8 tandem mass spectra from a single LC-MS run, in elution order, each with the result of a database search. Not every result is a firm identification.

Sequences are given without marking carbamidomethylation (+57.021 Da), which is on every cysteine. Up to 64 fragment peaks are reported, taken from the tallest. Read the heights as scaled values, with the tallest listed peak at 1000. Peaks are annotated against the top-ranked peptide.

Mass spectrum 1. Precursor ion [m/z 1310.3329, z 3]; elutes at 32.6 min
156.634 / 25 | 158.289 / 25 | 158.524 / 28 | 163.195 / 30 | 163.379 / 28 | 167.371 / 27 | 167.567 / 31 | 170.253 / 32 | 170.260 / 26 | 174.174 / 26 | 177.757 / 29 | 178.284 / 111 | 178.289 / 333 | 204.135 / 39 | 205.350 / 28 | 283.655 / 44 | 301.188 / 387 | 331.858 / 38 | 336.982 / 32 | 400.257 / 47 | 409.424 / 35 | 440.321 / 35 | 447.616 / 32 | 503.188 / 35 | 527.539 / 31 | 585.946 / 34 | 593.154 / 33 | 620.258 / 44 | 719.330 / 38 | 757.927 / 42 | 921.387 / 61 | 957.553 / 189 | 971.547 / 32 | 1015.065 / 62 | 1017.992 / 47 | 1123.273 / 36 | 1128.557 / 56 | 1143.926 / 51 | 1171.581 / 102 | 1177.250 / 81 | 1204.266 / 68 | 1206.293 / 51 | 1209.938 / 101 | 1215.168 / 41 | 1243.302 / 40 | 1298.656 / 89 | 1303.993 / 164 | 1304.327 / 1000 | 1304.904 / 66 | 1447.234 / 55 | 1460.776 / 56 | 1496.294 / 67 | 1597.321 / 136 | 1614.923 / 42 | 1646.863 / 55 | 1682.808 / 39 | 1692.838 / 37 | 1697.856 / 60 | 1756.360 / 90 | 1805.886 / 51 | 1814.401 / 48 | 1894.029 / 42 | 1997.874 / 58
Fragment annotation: 204.135 = y2 | 301.188 = y3 | 400.257 = y4 | 971.547 = y10 | 957.553 = y19++ | 1015.065 = y20++ | 1460.776 = y28++ | 1496.294 = y29++ | 1597.321 = y31++ | 1646.863 = y32++ | 620.258 = b5-NH3 | 719.330 = b6-NH3 | 921.387 = b8-NH3 | 1997.874 = b18-H2O | 1692.838 = b32-NH3++ | 1756.360 = b33-H2O++ | 1805.886 = b34-H2O++ | 1304.327 = prec-H2O+++
Rank 1: QGQWHVSDASN[Deamidated]YLLNADDPAHIALRPSATSLAQVPGK - weak or QGQWHVSDASNYLLN[Deamidated]ADDPAHIALRPSATSLAQVPGK - weak
Same sequence; the site is what is uncertain.

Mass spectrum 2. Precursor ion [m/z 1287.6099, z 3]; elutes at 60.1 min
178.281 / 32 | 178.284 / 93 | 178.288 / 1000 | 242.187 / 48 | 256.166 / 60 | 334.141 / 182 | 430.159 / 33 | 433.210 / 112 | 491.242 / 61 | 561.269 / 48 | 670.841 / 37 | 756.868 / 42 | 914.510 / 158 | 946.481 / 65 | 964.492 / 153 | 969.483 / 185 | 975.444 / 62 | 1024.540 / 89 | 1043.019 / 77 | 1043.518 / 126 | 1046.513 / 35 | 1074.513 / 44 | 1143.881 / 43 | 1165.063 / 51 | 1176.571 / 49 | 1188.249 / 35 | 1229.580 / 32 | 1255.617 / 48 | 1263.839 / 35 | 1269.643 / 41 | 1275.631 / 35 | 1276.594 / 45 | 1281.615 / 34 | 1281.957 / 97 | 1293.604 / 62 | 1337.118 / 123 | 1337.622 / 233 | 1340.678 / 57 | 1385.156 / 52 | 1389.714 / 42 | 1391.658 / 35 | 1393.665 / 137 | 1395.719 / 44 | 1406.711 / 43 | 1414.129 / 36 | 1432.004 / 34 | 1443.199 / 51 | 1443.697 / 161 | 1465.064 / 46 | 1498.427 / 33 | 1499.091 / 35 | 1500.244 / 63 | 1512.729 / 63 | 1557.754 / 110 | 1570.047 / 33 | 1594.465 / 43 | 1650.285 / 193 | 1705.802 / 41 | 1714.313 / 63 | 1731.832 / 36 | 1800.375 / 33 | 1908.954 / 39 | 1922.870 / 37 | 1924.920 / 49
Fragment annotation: 491.242 = y4 | 1024.540 = y9 | 1269.643 = y12 | 1340.678 = y13 | 670.841 = y13++ | 1512.729 = y15 | 756.868 = y15++ | 969.483 = y19++ | 1043.019 = y20++ | 1293.604 = y24++ | 1337.118 = y25++ | 1393.665 = y26++ | 1443.199 = y27++ | 1650.285 = y31++ | 1714.313 = y32++ | 334.141 = b3 | 433.210 = b4 | 561.269 = b5 | 975.444 = b9 | 1074.513 = b10 | 1922.870 = b17 | 1385.156 = y26-NH3++ | 1705.802 = y32-NH3++ | 1046.513 = a10 | 1281.615 = prec-NH3+++ | 430.159 = int(QGED) | 1043.518 = y20++ M+1 | 1281.957 = prec-NH3+++ M+1 | 1337.622 = y25++ M+1 | 1443.697 = y27++ M+1
Rank 1: DAFVQGEDIVLSEENEFPTQVGDASGTPHLSVGCVR with an M+1 precursor - strong
PTMs: only the fixed ones
Order not fixed by the main ion series: D1-F3, G6-I9, E13-E16, P18-V21, G22-D23, S25-T27, P28-V32, G33-R36

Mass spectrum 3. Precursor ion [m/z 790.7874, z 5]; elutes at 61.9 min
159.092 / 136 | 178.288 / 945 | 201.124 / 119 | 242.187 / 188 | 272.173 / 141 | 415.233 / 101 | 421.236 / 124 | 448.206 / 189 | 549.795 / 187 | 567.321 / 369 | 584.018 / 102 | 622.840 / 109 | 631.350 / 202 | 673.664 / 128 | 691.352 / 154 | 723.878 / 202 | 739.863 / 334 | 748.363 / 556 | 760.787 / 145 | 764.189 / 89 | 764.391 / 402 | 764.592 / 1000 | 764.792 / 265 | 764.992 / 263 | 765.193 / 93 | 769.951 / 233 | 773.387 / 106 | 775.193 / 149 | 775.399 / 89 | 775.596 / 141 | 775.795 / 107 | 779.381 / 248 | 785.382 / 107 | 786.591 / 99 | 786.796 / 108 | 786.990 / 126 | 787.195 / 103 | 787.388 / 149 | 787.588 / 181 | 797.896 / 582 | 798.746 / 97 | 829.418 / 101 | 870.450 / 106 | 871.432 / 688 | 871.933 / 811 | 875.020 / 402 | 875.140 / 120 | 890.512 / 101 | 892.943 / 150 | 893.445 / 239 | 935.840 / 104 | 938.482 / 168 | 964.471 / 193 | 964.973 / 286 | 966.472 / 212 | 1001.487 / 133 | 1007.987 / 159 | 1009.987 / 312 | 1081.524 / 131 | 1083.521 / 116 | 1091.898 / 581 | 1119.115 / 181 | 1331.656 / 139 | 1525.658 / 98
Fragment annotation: 272.173 = y2 | 938.482 = y8 | 748.363 = y13++ | 797.896 = y14++ | 871.432 = y15++ | 673.664 = y17+++ | 1083.521 = y18++ | 201.124 = b2 | 773.387 = b7 | 1331.656 = b12 | 779.381 = b14++ | 892.943 = b16++ | 966.472 = b17++ | 1009.987 = b18++ | 1001.487 = b18-NH3++ | 787.388 = prec-NH3^5 | 159.092 = imm(W) | 787.588 = prec-NH3^5 M+1 | 871.933 = y15++ M+1 | 893.445 = b16++ M+1
Rank 1: VTCVVVDISKDDPEVQFSW[Trp->Kynurenin]FVDDVEVHTAQTQPR - very weak

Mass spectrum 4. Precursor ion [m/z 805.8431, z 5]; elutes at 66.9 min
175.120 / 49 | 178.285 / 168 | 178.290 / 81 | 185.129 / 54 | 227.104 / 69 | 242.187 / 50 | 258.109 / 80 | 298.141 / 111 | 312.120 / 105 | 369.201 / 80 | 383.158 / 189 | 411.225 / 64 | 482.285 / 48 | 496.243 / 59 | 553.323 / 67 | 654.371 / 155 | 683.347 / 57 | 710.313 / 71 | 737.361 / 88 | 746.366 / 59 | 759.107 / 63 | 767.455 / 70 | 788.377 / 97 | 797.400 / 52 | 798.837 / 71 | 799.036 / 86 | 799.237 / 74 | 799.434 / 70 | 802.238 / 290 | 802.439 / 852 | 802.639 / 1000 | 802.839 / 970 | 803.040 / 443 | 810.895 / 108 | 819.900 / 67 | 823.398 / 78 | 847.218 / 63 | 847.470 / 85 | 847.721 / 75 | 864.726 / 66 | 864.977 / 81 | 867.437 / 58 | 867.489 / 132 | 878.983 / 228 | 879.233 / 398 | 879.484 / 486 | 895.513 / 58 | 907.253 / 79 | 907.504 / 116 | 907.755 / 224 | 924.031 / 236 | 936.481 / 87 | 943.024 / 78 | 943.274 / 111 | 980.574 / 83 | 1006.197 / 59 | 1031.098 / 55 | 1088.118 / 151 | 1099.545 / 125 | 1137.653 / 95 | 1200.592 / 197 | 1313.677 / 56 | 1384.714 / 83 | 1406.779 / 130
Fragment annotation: 175.120 = y1 | 369.201 = y3 | 482.285 = y4 | 553.323 = y5 | 654.371 = y6 | 767.455 = y7 | 895.513 = y8 | 1406.779 = y13 | 867.489 = y16++ | 924.031 = y17++ | 980.574 = y18++ | 1031.098 = y19++ | 1088.118 = y20++ | 1137.653 = y21++ | 258.109 = b2 | 746.366 = b16++ | 819.900 = b17++ | 312.120 = b3-NH3 | 383.158 = b4-NH3 | 496.243 = b5-NH3 | 823.398 = b10-NH3 | 737.361 = b16-H2O++ | 810.895 = b17-H2O++ | 867.437 = b18-H2O++ | 802.238 = prec-H2O^5 | 802.439 = prec-NH3^5 | 802.639 = prec-NH3^5 M+1 | 802.839 = prec-NH3^5 M+2 | 803.040 = prec-NH3^5 M+3
Rank 1: QEAALGAGAAHSEALNFIVNTILAQKPE[Methyl]LSAQLTAIGHR - very weak

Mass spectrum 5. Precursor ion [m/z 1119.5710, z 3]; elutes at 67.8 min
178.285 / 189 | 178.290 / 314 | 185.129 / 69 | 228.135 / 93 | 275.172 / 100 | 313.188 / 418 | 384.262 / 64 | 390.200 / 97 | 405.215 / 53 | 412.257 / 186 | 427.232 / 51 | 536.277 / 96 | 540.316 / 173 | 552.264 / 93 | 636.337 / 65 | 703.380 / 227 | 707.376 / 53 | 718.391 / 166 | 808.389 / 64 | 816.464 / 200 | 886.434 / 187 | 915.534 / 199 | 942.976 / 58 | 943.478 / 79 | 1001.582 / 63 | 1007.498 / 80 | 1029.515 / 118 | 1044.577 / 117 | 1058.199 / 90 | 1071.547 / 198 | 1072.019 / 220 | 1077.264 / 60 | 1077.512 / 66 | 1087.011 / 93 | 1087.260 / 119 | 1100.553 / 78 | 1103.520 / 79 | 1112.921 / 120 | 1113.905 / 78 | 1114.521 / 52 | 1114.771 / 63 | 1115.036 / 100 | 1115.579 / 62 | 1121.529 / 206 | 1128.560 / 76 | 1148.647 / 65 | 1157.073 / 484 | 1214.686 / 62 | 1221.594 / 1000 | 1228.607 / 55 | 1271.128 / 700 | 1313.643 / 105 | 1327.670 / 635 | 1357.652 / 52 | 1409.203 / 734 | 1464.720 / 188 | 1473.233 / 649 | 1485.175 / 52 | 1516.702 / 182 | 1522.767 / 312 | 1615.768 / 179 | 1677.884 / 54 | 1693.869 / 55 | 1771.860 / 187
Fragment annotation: nothing assigned
Rank 1: unidentified

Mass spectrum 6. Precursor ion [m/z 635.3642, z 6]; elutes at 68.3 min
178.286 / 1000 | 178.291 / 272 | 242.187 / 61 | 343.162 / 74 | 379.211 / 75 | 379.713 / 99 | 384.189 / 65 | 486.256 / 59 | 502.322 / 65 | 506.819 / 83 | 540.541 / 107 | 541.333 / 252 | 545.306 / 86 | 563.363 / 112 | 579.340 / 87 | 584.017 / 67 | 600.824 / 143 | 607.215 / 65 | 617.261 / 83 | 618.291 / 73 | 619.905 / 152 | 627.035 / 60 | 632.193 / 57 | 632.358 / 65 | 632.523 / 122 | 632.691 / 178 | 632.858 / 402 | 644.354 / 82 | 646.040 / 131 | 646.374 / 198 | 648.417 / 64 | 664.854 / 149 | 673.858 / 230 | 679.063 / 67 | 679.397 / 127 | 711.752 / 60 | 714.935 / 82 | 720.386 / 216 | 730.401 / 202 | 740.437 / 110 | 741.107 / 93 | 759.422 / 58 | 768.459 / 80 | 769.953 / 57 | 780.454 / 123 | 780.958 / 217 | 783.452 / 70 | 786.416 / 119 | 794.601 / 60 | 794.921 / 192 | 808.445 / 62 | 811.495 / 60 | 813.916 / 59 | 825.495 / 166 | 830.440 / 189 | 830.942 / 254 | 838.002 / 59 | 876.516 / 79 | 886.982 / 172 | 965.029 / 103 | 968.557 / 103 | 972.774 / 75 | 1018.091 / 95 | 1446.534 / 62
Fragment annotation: 502.322 = y4 | 545.306 = y9++ | 673.858 = y11++ | 730.401 = y12++ | 794.921 = y13++ | 830.440 = y14++ | 886.982 = y15++ | 965.029 = y17++ | 720.386 = y19+++ | 379.211 = b4 | 506.819 = b10++ | 563.363 = b11++ | 619.905 = b12++ | 648.417 = b13++ | 768.459 = b16++ | 584.017 = b18+++ | 627.035 = b19+++ | 968.557 = b20++ | 646.040 = b20+++ | 1018.091 = b21++ | 679.063 = b21+++ | 740.437 = b23+++ | 783.452 = b24+++ | 242.187 = y2-H2O | 759.422 = y6-NH3 | 600.824 = y10-NH3++ | 664.854 = y11-H2O++ | 786.416 = y13-NH3++ | 632.358 = prec-H2O^6 | 632.523 = prec-NH3^6 | 632.691 = prec-NH3^6 M+1 | 632.858 = prec-NH3^6 M+2 | 646.374 = b20+++ M+1 | 679.397 = b21+++ M+1 | 830.942 = y14++ M+1
Rank 1: GLAHPLKPVVLLGS[Dehydrated]NGLTEGVLAEIEQALEHHELIK - very weak or GLAHPLKPVVLLGSNGLT[Dehydrated]EGVLAEIEQALEHHELIK - very weak
Same sequence; the site is what is uncertain.

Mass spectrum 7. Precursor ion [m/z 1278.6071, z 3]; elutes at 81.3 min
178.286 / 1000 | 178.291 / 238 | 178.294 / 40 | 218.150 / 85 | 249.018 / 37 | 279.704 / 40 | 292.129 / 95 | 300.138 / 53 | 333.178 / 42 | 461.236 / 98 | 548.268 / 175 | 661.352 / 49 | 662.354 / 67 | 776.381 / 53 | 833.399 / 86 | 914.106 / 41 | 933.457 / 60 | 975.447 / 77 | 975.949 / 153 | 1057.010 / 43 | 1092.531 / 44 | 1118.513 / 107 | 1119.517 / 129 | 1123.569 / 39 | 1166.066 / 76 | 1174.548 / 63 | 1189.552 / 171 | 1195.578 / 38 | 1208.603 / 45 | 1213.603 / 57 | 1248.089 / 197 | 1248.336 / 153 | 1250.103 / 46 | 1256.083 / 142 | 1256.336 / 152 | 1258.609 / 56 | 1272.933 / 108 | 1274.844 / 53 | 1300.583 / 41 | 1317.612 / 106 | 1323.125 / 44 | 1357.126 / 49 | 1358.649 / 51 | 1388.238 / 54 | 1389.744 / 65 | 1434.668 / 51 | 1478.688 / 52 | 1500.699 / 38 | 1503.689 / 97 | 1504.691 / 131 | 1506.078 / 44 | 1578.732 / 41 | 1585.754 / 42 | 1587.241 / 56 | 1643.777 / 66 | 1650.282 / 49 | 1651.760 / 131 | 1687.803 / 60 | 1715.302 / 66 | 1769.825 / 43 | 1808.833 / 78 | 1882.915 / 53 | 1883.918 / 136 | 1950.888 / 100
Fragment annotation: nothing assigned
Rank 1: unknown

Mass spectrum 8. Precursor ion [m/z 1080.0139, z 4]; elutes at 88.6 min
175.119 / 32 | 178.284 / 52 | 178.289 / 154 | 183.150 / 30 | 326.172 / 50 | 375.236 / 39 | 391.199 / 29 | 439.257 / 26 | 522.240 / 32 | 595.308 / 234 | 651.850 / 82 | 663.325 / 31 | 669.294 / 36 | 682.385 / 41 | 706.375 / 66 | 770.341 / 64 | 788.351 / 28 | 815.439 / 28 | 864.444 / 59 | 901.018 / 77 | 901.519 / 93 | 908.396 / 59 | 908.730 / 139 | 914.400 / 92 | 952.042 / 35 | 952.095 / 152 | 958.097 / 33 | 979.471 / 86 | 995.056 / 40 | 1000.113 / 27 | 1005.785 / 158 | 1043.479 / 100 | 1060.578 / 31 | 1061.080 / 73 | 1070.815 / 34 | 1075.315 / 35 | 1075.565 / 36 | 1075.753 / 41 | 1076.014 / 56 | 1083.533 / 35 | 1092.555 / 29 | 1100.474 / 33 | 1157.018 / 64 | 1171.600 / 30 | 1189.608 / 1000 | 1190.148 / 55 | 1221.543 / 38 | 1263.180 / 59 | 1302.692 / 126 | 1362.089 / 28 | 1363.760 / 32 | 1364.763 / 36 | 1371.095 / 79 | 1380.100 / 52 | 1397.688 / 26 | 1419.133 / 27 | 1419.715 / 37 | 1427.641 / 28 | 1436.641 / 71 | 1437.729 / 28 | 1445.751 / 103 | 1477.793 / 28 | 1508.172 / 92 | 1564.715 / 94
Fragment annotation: nothing assigned
Rank 1: no confident match

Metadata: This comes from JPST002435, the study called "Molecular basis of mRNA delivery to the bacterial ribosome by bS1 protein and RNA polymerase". Species of origin: Escherichia coli. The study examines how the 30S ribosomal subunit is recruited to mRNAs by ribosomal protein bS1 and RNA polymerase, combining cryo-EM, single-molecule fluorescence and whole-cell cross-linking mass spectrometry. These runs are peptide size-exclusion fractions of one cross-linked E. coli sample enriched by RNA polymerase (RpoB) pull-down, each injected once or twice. Conditions of this sample: fraction: peptide SEC fraction 5. Proteolysis: trypsin. Tandem mass spectra were obtained on Orbitrap Fusion Lumos by means of HCD fragmentation.